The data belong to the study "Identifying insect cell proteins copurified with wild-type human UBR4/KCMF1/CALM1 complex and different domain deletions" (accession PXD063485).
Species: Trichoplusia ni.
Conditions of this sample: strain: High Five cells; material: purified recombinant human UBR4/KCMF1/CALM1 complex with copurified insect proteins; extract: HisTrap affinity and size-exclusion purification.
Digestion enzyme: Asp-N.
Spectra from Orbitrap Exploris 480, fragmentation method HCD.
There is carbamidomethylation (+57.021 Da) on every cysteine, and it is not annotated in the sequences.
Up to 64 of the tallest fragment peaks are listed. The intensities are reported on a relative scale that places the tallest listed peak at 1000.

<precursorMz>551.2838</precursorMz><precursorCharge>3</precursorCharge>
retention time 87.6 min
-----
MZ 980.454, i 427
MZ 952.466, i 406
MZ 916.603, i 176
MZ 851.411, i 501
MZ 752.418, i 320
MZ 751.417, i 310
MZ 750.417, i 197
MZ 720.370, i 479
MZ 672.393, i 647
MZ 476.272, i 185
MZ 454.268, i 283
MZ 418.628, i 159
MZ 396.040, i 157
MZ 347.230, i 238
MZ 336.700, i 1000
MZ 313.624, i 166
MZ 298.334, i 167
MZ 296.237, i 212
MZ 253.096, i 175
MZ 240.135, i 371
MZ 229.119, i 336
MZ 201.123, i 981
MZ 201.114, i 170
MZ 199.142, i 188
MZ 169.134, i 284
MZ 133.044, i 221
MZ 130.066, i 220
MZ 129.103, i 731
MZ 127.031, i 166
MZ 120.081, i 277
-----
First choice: DLFRSTMEPVEKSL (probable, 90%)
Mods: none; Elemental formula: C72H118N18O24S; Precursor mass error: +0.5 ppm; Share of listed intensity explained: 53%; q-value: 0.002; Observed mass: 1650.830 Da; Stretches of unproven order: D1-L2, F3-T6, P9-V10, K12-L14
Fragment matches: 347.230 = y3+, 476.272 = y4+, 672.393 = y6+, 336.700 = y6++, 229.119 = b2+, 720.370 = b6+, 851.411 = b7+, 980.454 = b8+, 201.123 = a2+, 454.268 = internal PVEK, 120.081 = immonium F